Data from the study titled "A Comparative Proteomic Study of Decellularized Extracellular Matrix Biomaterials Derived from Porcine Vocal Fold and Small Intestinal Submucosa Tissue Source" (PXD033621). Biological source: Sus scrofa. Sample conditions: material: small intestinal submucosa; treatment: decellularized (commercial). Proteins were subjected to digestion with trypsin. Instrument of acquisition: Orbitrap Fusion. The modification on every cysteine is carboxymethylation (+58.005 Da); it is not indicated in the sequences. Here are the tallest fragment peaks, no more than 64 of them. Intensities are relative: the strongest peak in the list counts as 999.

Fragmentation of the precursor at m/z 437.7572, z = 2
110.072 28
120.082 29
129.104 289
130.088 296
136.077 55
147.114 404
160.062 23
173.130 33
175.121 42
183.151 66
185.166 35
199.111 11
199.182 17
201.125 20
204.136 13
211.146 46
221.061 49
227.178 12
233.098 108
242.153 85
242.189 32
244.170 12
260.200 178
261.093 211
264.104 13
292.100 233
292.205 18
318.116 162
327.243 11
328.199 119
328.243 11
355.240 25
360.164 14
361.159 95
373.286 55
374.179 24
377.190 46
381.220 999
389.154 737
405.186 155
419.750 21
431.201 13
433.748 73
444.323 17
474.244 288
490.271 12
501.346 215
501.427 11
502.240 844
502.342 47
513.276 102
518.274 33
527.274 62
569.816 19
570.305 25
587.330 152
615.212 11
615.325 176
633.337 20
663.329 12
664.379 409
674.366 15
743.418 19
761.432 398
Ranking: {"LPM[+31.9898]GAIIK": "90%"}
Modifications: dioxidation on M3; Chemical formula: C39H71N9O11S; Precursor mass error: +0.5 ppm; Share of listed intensity explained: 86%; Bonds covered: 7 of 7; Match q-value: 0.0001; Neutral mass: 873.500 Da; Order taken from the database: none
Fragment assignments: y1-H2O at 129.10, y1-NH3 at 130.09, y1 at 147.11, a2 at 183.15, int(II-CO) at 199.18, b2 at 211.15, int(M[+31.9898]G) at 221.06, int(II) at 227.18, int(PM[+31.9898]-CO) at 233.10, int(GAI) at 242.15, y2-H2O at 242.19, y2 at 260.20, int(PM[+31.9898]) at 261.09, int(M[+31.9898]GA) at 292.10, int(PM[+31.9898]G) at 318.12, int(GAII) at 355.24, y3 at 373.29, b3 at 374.18, y7 2+ at 381.22, int(PM[+31.9898]GA) at 389.15, int(M[+31.9898]GAI) at 405.19, b4 at 431.20, y4 at 444.32, a5 at 474.24, y5 at 501.35, b5 at 502.24, a6 at 587.33, b6 at 615.33, y6 at 664.38, y7 at 761.43